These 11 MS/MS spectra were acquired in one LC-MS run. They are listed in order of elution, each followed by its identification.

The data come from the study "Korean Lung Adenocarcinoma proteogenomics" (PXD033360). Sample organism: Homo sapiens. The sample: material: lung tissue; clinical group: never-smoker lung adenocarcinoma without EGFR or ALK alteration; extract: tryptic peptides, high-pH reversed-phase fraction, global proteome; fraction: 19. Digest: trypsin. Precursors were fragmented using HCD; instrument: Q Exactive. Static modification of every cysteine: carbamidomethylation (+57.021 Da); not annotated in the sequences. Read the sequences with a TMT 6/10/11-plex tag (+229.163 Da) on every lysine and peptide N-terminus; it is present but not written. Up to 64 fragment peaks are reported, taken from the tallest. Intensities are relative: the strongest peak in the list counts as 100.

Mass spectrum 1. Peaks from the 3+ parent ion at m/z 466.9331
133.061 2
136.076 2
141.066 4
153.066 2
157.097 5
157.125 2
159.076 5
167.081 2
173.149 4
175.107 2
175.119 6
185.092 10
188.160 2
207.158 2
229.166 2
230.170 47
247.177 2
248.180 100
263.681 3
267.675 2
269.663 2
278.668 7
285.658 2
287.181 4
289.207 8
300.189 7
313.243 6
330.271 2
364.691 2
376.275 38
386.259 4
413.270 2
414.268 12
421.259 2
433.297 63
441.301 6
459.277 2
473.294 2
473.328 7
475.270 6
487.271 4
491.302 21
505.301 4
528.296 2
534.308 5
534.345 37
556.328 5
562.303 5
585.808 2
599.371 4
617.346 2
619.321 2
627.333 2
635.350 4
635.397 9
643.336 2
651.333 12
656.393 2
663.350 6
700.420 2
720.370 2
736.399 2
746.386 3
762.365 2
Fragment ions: 376.275 = y1 | 433.297 = y2 | 534.345 = y3 | 267.675 = y3(2+) | 635.397 = y4 | 475.270 = b3 | 562.303 = b4 | 663.350 = b5 | 746.386 = b6-18 | 534.308 = a4 | 230.170 = tag ion
Proposed sequence: GTSSTTTTGK
Chance of being right: 0.99
Bonds covered: 7 of 9
Protein: Plasminogen (PLG, P00747)
Position in protein: 387-396
Measured neutral mass: 1397.777 Da
Order not fixed by the main ion series: G1-S3

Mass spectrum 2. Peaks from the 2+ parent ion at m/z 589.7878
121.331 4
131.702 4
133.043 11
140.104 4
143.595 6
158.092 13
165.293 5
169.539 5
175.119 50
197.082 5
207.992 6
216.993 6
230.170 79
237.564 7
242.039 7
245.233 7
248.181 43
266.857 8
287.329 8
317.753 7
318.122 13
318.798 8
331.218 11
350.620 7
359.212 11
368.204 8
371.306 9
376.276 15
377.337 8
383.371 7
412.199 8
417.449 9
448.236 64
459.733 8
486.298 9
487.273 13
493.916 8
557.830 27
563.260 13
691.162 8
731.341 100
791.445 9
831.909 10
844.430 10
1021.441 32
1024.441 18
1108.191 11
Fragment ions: 175.119 = y1 | 448.236 = y3 | 563.260 = y4 | 359.212 = b1 | 487.273 = b2 | 731.341 = b4 | 844.430 = b5 | 158.092 = y1-17 | 318.122 = y2-17 | 331.218 = a1 | 133.043 = immonium C(cam) | 230.170 = tag ion
Proposed sequence: EQEDLCR
Chance of being right: 0.98
Bonds covered: 6 of 6
Protein: NFX1-type zinc finger-containing protein 1 (ZNFX1, Q9P2E3)
Position in protein: 473-479
Measured neutral mass: 1177.561 Da
Order not fixed by the main ion series: none

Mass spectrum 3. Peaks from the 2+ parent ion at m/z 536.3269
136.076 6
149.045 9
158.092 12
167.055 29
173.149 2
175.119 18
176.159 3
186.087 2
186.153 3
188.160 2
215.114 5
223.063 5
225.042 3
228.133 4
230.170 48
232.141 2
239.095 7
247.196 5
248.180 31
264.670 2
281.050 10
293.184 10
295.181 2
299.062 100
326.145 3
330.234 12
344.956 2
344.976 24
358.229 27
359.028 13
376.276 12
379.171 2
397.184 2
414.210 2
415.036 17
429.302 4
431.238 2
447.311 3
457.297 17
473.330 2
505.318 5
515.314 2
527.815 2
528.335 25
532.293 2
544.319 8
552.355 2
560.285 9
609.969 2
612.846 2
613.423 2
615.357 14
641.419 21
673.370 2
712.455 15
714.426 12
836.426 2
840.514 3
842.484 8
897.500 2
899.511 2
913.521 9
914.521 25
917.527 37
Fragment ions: 175.119 = y1 | 232.141 = y2 | 431.238 = y4 | 544.319 = y5 | 615.357 = y6 | 714.426 = y7 | 358.229 = b1 | 457.297 = b2 | 528.335 = b3 | 641.419 = b4 | 712.455 = b5 | 840.514 = b6 | 158.092 = y1-17 | 215.114 = y2-17 | 414.210 = y4-17 | 330.234 = a1 | 429.302 = a2 | 613.423 = a4 | 527.815 = p-17(2+) | 230.170 = tag ion
Proposed sequence: QVALAQGR
Chance of being right: 0.99
Bonds covered: 7 of 7
Protein: FH1/FH2 domain-containing protein 1 (FHOD1, Q9Y613)
Position in protein: 455-462
Measured neutral mass: 1070.639 Da
Order not fixed by the main ion series: none

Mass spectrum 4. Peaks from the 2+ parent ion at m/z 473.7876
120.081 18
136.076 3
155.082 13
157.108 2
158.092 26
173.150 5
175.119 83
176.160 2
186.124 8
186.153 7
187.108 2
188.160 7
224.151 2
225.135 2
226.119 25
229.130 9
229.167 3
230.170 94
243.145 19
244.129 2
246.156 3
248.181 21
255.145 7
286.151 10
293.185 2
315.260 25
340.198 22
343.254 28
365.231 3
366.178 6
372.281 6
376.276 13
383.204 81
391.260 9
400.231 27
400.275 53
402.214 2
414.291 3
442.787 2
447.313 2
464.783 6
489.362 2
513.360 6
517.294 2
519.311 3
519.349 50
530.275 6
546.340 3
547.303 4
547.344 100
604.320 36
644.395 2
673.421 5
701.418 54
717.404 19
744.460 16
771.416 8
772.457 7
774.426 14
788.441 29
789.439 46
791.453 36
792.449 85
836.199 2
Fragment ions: 175.119 = y1 | 246.156 = y2 | 400.231 = y4 | 547.303 = y5 | 604.320 = y6 | 343.254 = b1 | 400.275 = b2 | 547.344 = b3 | 644.395 = b4 | 701.418 = b5 | 772.457 = b6 | 157.108 = y1-18 | 158.092 = y1-17 | 229.130 = y2-17 | 286.151 = y3-17 | 383.204 = y4-17 | 530.275 = y5-17 | 315.260 = a1 | 372.281 = a2 | 519.349 = a3 | 673.421 = a5 | 744.460 = a6 | 464.783 = p-18(2+) | 155.082 = int PG | 226.119 = int PGA | 120.081 = immonium F | 230.170 = tag ion
Proposed sequence: LGFPGAR
Chance of being right: 0.99
Bonds covered: 6 of 6
Protein: NmrA-like family domain-containing protein 1 (NMRAL1, Q9HBL8)
Position in protein: 249-255
Measured neutral mass: 945.561 Da
Order not fixed by the main ion series: none

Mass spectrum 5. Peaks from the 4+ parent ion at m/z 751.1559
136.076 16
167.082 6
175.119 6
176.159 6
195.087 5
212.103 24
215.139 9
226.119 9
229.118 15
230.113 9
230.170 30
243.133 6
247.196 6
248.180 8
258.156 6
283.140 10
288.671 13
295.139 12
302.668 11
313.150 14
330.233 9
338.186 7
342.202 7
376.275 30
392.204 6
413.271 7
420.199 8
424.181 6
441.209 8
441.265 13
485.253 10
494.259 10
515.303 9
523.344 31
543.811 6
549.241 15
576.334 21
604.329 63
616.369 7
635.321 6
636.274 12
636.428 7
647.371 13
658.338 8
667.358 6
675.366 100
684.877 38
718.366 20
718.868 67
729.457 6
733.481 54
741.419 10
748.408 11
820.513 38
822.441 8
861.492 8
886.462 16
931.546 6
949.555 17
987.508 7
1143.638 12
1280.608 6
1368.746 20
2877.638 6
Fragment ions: 376.275 = y1 | 523.344 = y2 | 636.428 = y3 | 733.481 = y4 | 820.513 = y5 | 949.555 = y6 | 543.811 = y7(2+) | 1143.638 = y8 | 1368.746 = y10 | 684.877 = y10(2+) | 741.419 = y11(2+) | 931.546 = y6-18 | 441.265 = b2-64 | 604.329 = b3-64 | 675.366 = b4-64 | 886.462 = b6-64 | 987.508 = b7-64 | 283.140 = int APN | 295.139 = int PNT-18 | 313.150 = int PNT | 342.202 = int VEI | 420.199 = int PQGH | 441.209 = int PNTQ | 549.241 = int PQGHE | 636.274 = int PQGHES | 136.076 = immonium Y | 230.170 = tag ion
Proposed sequence: M[Oxidation]QYAPNTQVEILPQGHESPIFK
Chance of being right: 0.90
Bonds covered: 10 of 21
Protein: Macrophage-capping protein (CAPG, P40121)
Position in protein: 320-341
Measured neutral mass: 3000.594 Da
Order not fixed by the main ion series: M1-I11, P13-Q14

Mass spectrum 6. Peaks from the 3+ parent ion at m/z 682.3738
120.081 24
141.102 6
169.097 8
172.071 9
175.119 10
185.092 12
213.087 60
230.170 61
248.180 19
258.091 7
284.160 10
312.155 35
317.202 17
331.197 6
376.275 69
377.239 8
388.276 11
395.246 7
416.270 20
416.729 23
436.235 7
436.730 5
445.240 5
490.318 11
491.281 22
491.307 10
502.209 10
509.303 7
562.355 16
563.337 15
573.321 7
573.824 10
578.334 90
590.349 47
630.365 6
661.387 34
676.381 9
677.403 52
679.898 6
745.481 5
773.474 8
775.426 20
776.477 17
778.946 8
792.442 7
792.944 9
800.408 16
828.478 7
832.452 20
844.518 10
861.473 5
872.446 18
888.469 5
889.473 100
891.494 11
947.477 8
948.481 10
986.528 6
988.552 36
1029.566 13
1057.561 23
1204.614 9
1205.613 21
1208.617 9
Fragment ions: 376.275 = y1 | 491.307 = y2 | 578.334 = y3 | 677.403 = y4 | 776.477 = y5 | 891.494 = y6 | 988.552 = y7 | 377.239 = b1 | 491.281 = b2 | 590.349 = b3 | 661.387 = b4 | 775.426 = b5 | 832.452 = b6 | 889.473 = b7 | 986.528 = b8 | 1057.561 = b9 | 573.321 = b3-17 | 872.446 = b7-17 | 562.355 = a3 | 861.473 = a7 | 1029.566 = a9 | 141.102 = int PA-28 | 169.097 = int PA | 172.071 = int NG | 185.092 = int PD-28 | 213.087 = int PD | 312.155 = int PDV | 120.081 = immonium F | 230.170 = tag ion
Proposed sequence: FNVANGGPAPDVVSDK
Chance of being right: 0.99
Bonds covered: 15 of 15
Protein: Phosphoglucomutase-like protein 5 (PGM5, Q15124)
Position in protein: 136-151
Measured neutral mass: 2044.100 Da
Order not fixed by the main ion series: none

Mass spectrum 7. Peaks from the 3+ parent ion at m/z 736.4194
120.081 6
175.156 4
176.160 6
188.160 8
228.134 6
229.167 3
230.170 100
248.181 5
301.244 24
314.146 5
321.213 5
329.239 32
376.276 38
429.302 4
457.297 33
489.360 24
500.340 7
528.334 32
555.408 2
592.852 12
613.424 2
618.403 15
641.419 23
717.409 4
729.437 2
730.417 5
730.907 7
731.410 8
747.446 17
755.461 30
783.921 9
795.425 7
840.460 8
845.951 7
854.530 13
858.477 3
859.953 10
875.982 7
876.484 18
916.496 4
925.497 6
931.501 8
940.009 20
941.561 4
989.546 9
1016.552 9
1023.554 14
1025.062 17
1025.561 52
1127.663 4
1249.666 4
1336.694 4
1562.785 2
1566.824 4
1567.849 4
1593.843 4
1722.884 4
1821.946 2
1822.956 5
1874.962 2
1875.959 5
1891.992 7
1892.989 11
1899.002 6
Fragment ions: 376.276 = y1 | 489.360 = y2 | 618.403 = y3 | 747.446 = y4 | 876.484 = y5 | 1023.554 = y6 | 1566.824 = y11 | 783.921 = y11(2+) | 840.460 = y12(2+) | 875.982 = y13(2+) | 940.009 = y14(2+) | 329.239 = b1 | 457.297 = b2 | 528.334 = b3 | 641.419 = b4 | 755.461 = b5 | 854.530 = b6 | 941.561 = b7 | 592.852 = b9(2+) | 730.907 = b11(2+) | 795.425 = b12(2+) | 859.953 = b13(2+) | 916.496 = b14(2+) | 729.437 = y4-18 | 858.477 = y5-18 | 1249.666 = y8-17 | 1336.694 = y9-17 | 931.501 = y14-17(2+) | 301.244 = a1 | 429.302 = a2 | 500.340 = a3 | 613.424 = a4 | 730.417 = p-18(3+) | 228.134 = int IN | 120.081 = immonium F | 230.170 = tag ion | 731.410 = b11(2+)+i
Proposed sequence: VQAINVSSRFEEEIK
Chance of being right: 0.99
Bonds covered: 13 of 14
Protein: EF-hand domain-containing protein D2 (EFHD2, Q96C19)
Position in protein: 198-212
Measured neutral mass: 2206.236 Da
Order not fixed by the main ion series: S8-R9

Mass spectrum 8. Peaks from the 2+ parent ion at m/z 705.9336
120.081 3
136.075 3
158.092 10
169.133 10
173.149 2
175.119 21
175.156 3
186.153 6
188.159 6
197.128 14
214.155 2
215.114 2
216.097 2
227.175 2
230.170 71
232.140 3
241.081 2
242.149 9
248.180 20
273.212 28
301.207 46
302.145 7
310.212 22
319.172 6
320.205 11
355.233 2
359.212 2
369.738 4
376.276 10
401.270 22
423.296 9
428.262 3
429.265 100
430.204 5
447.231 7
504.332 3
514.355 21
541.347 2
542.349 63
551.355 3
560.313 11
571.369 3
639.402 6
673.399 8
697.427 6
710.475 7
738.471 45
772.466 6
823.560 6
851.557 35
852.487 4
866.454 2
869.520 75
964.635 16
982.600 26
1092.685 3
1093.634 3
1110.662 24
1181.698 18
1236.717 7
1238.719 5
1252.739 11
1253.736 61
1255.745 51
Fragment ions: 175.119 = y1 | 232.140 = y2 | 319.172 = y3 | 447.231 = y4 | 560.313 = y5 | 673.399 = y6 | 772.466 = y7 | 869.520 = y8 | 982.600 = y9 | 1110.662 = y10 | 301.207 = b1 | 429.265 = b2 | 542.349 = b3 | 639.402 = b4 | 738.471 = b5 | 851.557 = b6 | 964.635 = b7 | 158.092 = y1-17 | 215.114 = y2-17 | 302.145 = y3-17 | 430.204 = y4-17 | 852.487 = y8-17 | 1093.634 = y10-17 | 273.212 = a1 | 401.270 = a2 | 514.355 = a3 | 710.475 = a5 | 823.560 = a6 | 697.427 = p-17(2+) | 169.133 = int PV-28 | 197.128 = int PV | 214.155 = int QL-28 | 216.097 = int QS | 227.175 = int LL | 242.149 = int QL | 310.212 = int LPV | 355.233 = int LLQ | 423.296 = int LPVL | 551.355 = int PVLLQ | 230.170 = tag ion
Proposed sequence: AQLPVLLQSGR
Chance of being right: 0.99
Bonds covered: 10 of 10
Protein: Collagen alpha-1(XXI) chain (COL21A1, Q96P44)
Position in protein: 803-813
Measured neutral mass: 1409.853 Da
Order not fixed by the main ion series: none

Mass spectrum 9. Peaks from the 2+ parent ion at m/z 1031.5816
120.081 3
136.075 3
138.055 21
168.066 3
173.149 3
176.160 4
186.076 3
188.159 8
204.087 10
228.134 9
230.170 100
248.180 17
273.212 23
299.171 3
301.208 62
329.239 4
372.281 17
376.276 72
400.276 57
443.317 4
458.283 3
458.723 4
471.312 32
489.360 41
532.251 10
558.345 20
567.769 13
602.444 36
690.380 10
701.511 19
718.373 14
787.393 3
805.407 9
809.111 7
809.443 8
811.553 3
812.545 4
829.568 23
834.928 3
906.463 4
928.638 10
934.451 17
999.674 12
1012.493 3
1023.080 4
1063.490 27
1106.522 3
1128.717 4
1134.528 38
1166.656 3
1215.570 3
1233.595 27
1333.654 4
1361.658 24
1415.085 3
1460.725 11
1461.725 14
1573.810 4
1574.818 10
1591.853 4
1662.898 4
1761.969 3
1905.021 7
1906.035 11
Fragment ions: 376.276 = y1 | 489.360 = y2 | 602.444 = y3 | 701.511 = y4 | 829.568 = y5 | 928.638 = y6 | 999.674 = y7 | 1128.717 = y8 | 1591.853 = y12 | 1662.898 = y13 | 1761.969 = y14 | 301.208 = b1 | 400.276 = b2 | 471.312 = b3 | 558.345 = b4 | 718.373 = b5 | 805.407 = b6 | 934.451 = b7 | 1063.490 = b8 | 1134.528 = b9 | 1233.595 = b10 | 1361.658 = b11 | 1460.725 = b12 | 1573.810 = b13 | 812.545 = y5-17 | 1574.818 = y12-17 | 787.393 = b6-18 | 273.212 = a1 | 372.281 = a2 | 443.317 = a3 | 690.380 = a5 | 1333.654 = a11 | 1023.080 = p-17(2+) | 228.134 = int VQ | 299.171 = int AVQ | 230.170 = tag ion | 1461.725 = b12+i
Proposed sequence: AVASCSEEAVQVLLK
Chance of being right: 0.99
Bonds covered: 14 of 14
Protein: Serine/threonine-protein phosphatase 6 regulatory ankyrin repeat subunit A (ANKRD28, O15084)
Position in protein: 81-95
Measured neutral mass: 2061.149 Da
Order not fixed by the main ion series: none

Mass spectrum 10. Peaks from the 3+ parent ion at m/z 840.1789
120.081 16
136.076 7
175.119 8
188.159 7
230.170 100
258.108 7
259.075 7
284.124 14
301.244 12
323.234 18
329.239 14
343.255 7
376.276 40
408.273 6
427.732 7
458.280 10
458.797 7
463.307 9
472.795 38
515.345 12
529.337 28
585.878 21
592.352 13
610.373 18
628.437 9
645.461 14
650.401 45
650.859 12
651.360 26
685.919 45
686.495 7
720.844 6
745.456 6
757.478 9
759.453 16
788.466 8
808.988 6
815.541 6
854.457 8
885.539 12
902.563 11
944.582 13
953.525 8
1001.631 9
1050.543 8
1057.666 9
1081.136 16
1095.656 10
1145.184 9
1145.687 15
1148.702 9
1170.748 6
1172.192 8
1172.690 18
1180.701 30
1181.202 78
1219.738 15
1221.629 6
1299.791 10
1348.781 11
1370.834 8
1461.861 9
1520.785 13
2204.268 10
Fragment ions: 376.276 = y1 | 645.461 = y3 | 323.234 = y3(2+) | 902.563 = y5 | 1001.631 = y6 | 1148.702 = y7 | 1219.738 = y8 | 610.373 = y8(2+) | 1348.781 = y9 | 1461.861 = y10 | 1095.656 = y14(2+) | 329.239 = b1 | 686.495 = b2 | 815.541 = b3 | 408.273 = b3(2+) | 944.582 = b4 | 472.795 = b4(2+) | 1057.666 = b5 | 529.337 = b5(2+) | 1170.748 = b6 | 585.878 = b6(2+) | 1299.791 = b7 | 650.401 = b7(2+) | 1370.834 = b8 | 685.919 = b8(2+) | 759.453 = b9(2+) | 808.988 = b10(2+) | 628.437 = y3-17 | 757.478 = y4-17 | 885.539 = y5-17 | 301.244 = a1 | 258.108 = int QE | 120.081 = immonium F | 230.170 = tag ion
Proposed sequence: VKEEIIEAFVQELRK
Chance of being right: 0.99
Bonds covered: 12 of 14
Protein: Vasodilator-stimulated phosphoprotein (VASP, P50552)
Position in protein: 362-376
Measured neutral mass: 2517.515 Da
Order not fixed by the main ion series: Q11-E12, L13-R14

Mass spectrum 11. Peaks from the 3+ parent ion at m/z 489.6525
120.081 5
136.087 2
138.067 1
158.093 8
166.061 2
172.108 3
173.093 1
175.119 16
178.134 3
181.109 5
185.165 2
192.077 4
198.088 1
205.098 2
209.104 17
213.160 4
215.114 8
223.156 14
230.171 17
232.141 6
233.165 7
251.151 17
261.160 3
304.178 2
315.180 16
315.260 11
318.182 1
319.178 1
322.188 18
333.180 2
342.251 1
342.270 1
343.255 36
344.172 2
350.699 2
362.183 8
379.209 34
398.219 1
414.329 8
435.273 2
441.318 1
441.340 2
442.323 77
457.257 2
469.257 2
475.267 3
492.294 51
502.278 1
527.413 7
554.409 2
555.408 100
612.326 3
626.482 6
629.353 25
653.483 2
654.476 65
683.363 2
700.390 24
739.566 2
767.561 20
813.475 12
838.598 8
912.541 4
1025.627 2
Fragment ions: 175.119 = y1 | 232.141 = y2 | 379.209 = y3 | 492.294 = y4 | 629.353 = y5 | 315.180 = y5(2+) | 700.390 = y6 | 350.699 = y6(2+) | 813.475 = y7 | 912.541 = y8 | 1025.627 = y9 | 343.255 = b1 | 442.323 = b2 | 555.408 = b3 | 654.476 = b4 | 767.561 = b5 | 838.598 = b6 | 158.093 = y1-17 | 215.114 = y2-17 | 362.183 = y3-17 | 475.267 = y4-17 | 612.326 = y5-17 | 683.363 = y6-17 | 315.260 = a1 | 414.329 = a2 | 527.413 = a3 | 626.482 = a4 | 739.566 = a5 | 181.109 = int AH-28 | 185.165 = int VL-28 | 205.098 = int FG | 209.104 = int AH | 213.160 = int VL | 223.156 = int HL-28 | 233.165 = int LF-28 | 251.151 = int HL | 261.160 = int LF | 318.182 = int LFG | 322.188 = int LAH | 398.219 = int HLF | 435.273 = int LAHL | 469.257 = int AHLF | 120.081 = immonium F | 230.171 = tag ion
Proposed sequence: LVLVLAHLFGR
Chance of being right: 0.99
Bonds covered: 10 of 10
Protein: Probable ATP-dependent RNA helicase DDX60 (DDX60, Q8IY21)
Position in protein: 1483-1493
Measured neutral mass: 1465.936 Da
Order not fixed by the main ion series: none